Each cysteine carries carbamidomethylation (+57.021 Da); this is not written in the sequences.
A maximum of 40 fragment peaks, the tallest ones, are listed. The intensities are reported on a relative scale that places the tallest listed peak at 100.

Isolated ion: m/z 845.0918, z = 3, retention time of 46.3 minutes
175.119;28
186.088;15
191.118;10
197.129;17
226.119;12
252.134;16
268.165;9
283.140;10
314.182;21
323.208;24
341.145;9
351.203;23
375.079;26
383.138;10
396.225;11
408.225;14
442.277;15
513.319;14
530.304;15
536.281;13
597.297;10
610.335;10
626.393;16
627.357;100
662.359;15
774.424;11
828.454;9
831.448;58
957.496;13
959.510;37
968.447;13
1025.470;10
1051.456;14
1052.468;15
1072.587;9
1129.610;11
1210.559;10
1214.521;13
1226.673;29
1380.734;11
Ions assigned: 175.119: y1 | 186.088: b2 | 197.129: int PV | 226.119: int QP | 252.134: int PGP | 268.165: int PGL | 283.140: b3 | 314.182: y6 2+ | 351.203: int PGPV | 396.225: int PGLQ | 408.225: int PGPVG | 530.304: y5 | 536.281: b6 | 610.335: y6-NH3 | 627.357: y6 | 662.359: y13 2+ | 774.424: y7 | 831.448: y8 | 959.510: y9 | 1072.587: y10 | 1129.610: y11 | 1210.559: b13 | 1226.673: y12 | 1380.734: y14
Call: GQPGPVGPQGYN[+0.9840]GPPGLQGFPGLQGR, probable, 85% or GQPGPVGPQ[+0.9840]GYNGPPGLQGFPGLQGR, unlikely, 10%
Modifications: deamidation on N12; Elemental formula: C113H169N33O34; Monoisotopic mass: 2532.2510 Da; Explained intensity: 70%; Organism: Homo sapiens; Measured neutral mass: 2532.254 Da

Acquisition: Organism: Homo sapiens. The sample: health: Merkel cell carcinoma; material: extracellular vesicles (exosomes) from cell culture; strain: MCC13. Peptides were produced with trypsin as the protease. Frag. method: HCD.